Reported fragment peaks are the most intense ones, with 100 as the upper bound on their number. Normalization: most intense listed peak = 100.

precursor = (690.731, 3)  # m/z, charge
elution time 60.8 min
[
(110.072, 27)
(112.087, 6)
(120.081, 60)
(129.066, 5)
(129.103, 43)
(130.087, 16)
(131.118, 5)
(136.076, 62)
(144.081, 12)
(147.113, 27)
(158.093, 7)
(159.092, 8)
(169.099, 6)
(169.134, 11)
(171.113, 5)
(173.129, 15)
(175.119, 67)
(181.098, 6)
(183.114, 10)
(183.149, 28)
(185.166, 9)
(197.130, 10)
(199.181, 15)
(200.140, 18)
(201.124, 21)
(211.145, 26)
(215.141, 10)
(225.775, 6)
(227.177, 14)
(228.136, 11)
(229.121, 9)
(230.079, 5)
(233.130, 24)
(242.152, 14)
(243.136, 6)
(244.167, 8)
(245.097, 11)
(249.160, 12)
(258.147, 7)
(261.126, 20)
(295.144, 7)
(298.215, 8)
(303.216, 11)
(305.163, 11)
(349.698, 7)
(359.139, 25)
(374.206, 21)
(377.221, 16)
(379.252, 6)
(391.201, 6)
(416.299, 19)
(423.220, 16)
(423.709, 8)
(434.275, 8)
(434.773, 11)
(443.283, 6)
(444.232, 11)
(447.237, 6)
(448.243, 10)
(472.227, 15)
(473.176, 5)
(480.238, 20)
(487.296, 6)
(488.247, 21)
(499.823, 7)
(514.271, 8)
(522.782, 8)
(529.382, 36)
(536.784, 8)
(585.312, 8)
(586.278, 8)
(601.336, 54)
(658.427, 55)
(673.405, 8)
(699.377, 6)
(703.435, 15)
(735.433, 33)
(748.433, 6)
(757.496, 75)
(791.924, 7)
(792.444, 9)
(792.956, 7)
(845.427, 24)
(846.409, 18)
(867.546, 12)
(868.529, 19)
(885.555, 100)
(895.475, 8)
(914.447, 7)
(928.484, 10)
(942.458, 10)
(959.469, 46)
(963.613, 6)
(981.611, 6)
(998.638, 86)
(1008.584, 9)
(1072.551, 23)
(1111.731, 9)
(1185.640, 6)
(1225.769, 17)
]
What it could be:
1) LPYLNPM[Oxidation]NILQVEILKR [moderate, 80%]
2) PLYLNPM[Oxidation]NILQVEILKR [very low, 20%]
Measured neutral mass: 2069.171 Da
Peak assignments for the leading candidate:
175.12	y1 +R
303.22	y2 +K
416.30	y3 +L
529.38	y4 +I
658.43	y5 +E
757.50	y6 +V
379.25	y6++
885.56	y7 +Q
443.28	y7++
998.64	y8 +L
499.82	y8++
1111.73	y9 +I
1225.77	y10 +N
735.43	y12++ +PM[Oxidation]
211.15	b2 +LP
374.21	b3 +Y
487.30	b4 +L
601.34	b5 +N
845.43	b7 +PM[Oxidation]
959.47	b8 +N
1072.55	b9 +I
1185.64	b10 +L
158.09	y1-NH3
200.14	y3-NH3++
867.55	y7-H2O
868.53	y7-NH3
434.28	y7-H2O++
434.77	y7-NH3++
981.61	y8-NH3
703.44	y12-CH4SO++
895.48	b8-CH4SO
183.15	a2
199.18	internal-IL-CO
201.12	internal-VE-CO
215.14	internal-EI-CO
227.18	internal-IL
228.14	internal-LN
229.12	internal-VE
233.13	internal-PY-CO
242.15	internal-LQ
243.14	internal-EI
245.10	internal-PM[Oxidation]
261.13	internal-PY
359.14	internal-NPM[Oxidation]
391.20	internal-YLN
472.23	internal-LNPM[Oxidation]
585.31	internal-PM[Oxidation]NIL
112.09	imm(R-NH3)
136.08	imm(Y)

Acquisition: The proteins underwent trypsin digestion. The peptide ions were fragmented by HCD.